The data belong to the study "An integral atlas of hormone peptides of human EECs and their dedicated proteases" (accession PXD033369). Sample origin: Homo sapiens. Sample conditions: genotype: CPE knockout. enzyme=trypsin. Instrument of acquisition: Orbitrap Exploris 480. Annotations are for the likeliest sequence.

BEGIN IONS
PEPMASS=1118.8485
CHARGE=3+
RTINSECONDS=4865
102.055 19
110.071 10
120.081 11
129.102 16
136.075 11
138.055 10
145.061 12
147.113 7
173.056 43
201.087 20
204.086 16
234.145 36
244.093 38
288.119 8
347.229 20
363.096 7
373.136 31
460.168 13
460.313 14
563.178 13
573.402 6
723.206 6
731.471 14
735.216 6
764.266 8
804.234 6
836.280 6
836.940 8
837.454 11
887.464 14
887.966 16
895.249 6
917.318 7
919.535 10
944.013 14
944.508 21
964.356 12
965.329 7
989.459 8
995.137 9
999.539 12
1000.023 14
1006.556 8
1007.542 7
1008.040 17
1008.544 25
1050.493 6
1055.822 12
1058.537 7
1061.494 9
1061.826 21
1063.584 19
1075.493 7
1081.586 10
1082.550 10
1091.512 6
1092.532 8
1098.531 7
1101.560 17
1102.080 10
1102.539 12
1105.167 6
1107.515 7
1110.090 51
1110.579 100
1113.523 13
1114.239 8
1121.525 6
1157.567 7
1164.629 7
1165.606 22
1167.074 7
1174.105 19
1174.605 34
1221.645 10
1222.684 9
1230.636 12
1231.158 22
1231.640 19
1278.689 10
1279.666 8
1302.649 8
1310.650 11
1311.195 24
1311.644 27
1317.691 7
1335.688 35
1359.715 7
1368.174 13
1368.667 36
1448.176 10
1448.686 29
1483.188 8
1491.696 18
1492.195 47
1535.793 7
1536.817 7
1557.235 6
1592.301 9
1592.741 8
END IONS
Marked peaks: 147.113 = y1 +K, 234.145 = y2 +S, 347.229 = y3 +I, 460.313 = y4 +L, 573.402 = y5 +L, 731.471 = y7 +GT, 919.535 = y9 +GM, 1006.556 = y10 +S, 1063.584 = y11 +G, 1164.629 = y12 +T, 1221.645 = y13 +G, 1278.689 = y14 +G, 1335.688 = y15 +G, 1535.793 = y17 +SL, 836.940 = y18^2+ +H, 887.464 = y19^2+ +T, 944.013 = y20^2+ +L, 1008.040 = y21^2+ +Q, 1081.586 = y22^2+ +F, 1110.090 = y23^2+ +G, 1174.105 = y24^2+ +Q, 1230.636 = y25^2+ +L, 1310.650 = y26^2+ +C(cam), 1368.174 = y27^2+ +D, 1448.176 = y28^2+ +C(cam), 1491.696 = y29^2+ +S, 173.056 = b1 +(carb)-E, 244.093 = b2 +A, 373.136 = b3 +E, 460.168 = b4 +S, 735.216 = b6 +C(cam)D, 895.249 = b7 +C(cam), 129.102 = y1-18, 1317.691 = y15-18, 999.539 = y21-17^2+, 1101.560 = y23-17^2+, 1165.606 = y24-17^2+, 1483.188 = y29-17^2+, 145.061 = a1, 201.087 = internal AE, 288.119 = internal AES, 363.096 = internal SC(cam)D, 102.055 = immonium E, 110.071 = immonium H, 120.081 = immonium F, 887.966 = y19^2+ 13C, 944.508 = y20^2+ 13C, 1008.544 = y21^2+ 13C, 1174.605 = y24^2+ 13C, 1368.667 = y27^2+ 13C, 1448.686 = y28^2+ 13C, 1492.195 = y29^2+ 13C
Rank 1: (carb)-EAESC(cam)DC(cam)LQGFQLTHSLGGGTGSGMGTLLISK 60%; or (carb)-EAESC(cam)DC(cam)LQGFQLTHSLGGGTGSGMGTLLLSK 30%